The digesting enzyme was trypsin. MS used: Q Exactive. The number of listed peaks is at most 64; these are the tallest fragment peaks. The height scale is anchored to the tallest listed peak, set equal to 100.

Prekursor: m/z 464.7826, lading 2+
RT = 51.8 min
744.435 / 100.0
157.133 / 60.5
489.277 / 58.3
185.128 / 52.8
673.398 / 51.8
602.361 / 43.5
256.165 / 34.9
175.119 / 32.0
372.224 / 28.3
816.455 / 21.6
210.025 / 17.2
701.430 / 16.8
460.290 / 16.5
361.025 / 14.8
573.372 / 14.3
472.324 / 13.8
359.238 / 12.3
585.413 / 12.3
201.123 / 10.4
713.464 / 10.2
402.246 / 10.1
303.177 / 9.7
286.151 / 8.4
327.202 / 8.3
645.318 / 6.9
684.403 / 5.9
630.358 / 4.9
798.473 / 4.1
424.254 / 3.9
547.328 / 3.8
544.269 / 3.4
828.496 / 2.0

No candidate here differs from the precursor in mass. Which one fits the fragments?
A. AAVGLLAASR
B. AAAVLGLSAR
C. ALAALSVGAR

C.

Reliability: 0.99
Assigned peaks: 175.119 y(1); 303.177 y(3); 402.246 y(4); 489.277 y(5); 602.361 y(6); 673.398 y(7); 744.435 y(8); 185.128 b(2); 256.165 b(3); 327.202 b(4); 286.151 y(3)-17; 157.133 a(2); 201.123 internal LS